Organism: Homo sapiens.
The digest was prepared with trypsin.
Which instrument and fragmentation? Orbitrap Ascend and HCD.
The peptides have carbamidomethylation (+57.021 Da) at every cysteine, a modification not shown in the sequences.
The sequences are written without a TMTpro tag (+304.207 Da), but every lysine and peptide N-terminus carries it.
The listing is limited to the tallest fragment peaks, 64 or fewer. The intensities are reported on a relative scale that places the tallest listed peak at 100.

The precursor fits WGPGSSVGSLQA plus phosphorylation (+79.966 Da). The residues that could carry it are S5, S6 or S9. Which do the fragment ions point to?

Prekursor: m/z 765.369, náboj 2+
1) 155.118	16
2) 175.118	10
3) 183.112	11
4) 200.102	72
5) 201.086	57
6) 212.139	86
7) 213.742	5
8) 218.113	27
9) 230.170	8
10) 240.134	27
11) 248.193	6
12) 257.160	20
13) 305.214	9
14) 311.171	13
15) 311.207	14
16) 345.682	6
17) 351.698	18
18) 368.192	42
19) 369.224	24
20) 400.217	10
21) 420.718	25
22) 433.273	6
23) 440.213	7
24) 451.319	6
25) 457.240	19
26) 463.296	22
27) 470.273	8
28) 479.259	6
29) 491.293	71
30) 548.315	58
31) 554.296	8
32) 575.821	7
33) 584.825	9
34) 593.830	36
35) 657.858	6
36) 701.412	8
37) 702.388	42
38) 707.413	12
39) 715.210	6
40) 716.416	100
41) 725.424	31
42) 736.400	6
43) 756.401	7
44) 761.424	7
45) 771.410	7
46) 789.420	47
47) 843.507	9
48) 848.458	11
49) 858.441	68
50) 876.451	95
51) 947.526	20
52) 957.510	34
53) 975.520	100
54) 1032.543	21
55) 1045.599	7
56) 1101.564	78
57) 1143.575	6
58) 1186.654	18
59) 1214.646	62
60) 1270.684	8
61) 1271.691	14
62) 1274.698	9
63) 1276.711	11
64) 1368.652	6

The assignment to S9 agrees with b6 at 876.451, b7 at 975.520 and b8 at 1032.543, while the assignment to S6 does not. The modification must be on S9, not on S5, to fit b5 at 789.420, b6 at 876.451 and b7 at 975.520. The modification resides on S9; written in full, WGPGSSVGS(+79.97)LQA.

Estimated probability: 0.99
Identified fragments: 200.10 y2-H2O; 201.09 y2-NH3; 218.11 y2; 305.21 intact tag; 400.22 y4-H3PO4; 457.24 y5-H3PO4; 463.30 a1; 491.29 b1; 548.32 b2; 702.39 b4; 761.42 a5; 771.41 b5-H2O; 789.42 b5; 848.46 a6; 858.44 b6-H2O; 876.45 b6; 947.53 a7; 957.51 b7-H2O; 975.52 b7; 1032.54 b8; 1101.56 b9-H3PO4; 1214.65 b10-H3PO4